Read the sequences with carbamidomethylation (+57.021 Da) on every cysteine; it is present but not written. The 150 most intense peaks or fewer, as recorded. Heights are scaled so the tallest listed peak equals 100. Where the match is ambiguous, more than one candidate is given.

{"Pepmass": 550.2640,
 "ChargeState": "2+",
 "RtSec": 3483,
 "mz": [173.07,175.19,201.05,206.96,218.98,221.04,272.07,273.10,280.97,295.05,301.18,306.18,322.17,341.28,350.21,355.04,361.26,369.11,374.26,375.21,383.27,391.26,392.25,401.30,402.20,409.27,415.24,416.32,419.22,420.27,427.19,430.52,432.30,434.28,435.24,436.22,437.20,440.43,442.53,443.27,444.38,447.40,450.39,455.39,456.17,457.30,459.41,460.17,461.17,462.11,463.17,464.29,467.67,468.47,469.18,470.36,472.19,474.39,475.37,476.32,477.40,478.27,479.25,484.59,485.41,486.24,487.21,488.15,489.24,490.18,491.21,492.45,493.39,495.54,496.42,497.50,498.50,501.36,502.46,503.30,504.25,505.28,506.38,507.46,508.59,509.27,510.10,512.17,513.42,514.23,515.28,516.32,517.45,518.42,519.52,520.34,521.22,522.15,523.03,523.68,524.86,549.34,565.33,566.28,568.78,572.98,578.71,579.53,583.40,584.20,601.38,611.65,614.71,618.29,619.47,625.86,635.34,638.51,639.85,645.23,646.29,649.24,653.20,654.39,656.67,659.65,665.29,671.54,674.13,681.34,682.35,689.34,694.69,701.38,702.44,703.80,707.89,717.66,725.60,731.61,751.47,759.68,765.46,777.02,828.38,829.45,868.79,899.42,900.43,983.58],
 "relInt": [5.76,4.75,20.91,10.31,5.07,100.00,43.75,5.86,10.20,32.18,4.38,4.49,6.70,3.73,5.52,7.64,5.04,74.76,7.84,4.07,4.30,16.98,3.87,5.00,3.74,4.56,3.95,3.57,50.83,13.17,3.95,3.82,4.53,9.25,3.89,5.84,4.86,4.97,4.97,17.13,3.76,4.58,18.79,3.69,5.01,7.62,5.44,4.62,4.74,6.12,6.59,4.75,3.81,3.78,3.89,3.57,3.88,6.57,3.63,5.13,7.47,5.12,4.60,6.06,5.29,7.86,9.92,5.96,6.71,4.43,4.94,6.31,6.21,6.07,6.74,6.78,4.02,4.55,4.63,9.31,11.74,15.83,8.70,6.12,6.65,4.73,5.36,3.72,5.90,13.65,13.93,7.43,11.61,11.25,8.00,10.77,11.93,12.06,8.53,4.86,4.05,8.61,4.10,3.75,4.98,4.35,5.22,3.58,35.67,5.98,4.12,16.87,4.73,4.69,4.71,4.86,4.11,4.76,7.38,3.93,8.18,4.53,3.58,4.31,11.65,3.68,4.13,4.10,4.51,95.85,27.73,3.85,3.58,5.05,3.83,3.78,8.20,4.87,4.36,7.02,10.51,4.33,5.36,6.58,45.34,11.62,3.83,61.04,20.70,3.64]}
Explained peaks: 173.07: a2, 175.19: y1, 201.05: b2, 272.07: b3 or y2, 419.22: y3 or b4, 450.39: y7++, 681.34: y5, 682.35: y5 isotope, 828.38: y6, 829.45: y6 isotope, 899.42: y7, 900.43: y7 isotope
Possible sequences:
  AEAFFDFPR - confident
Chemical formula: C53H70N12O14 | Error: +0.0 ppm | Matched intensity: 27% | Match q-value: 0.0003 | Protein: Uncharacterized protein (TCDM_06006, V5DDP6) | Residues: 642-650 | Protein's organism: Trypanosoma cruzi | Residues the ladder does not order: A1-E2, F5-P8

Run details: Source species: Trypanosoma cruzi Dm28c. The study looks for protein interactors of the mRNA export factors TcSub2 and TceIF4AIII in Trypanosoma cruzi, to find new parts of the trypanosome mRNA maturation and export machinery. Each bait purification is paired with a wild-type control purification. Enzyme: trypsin. Acquisition instrument: LTQ Orbitrap XL ETD. Expect fragment mass errors of up to 0.5 m/z.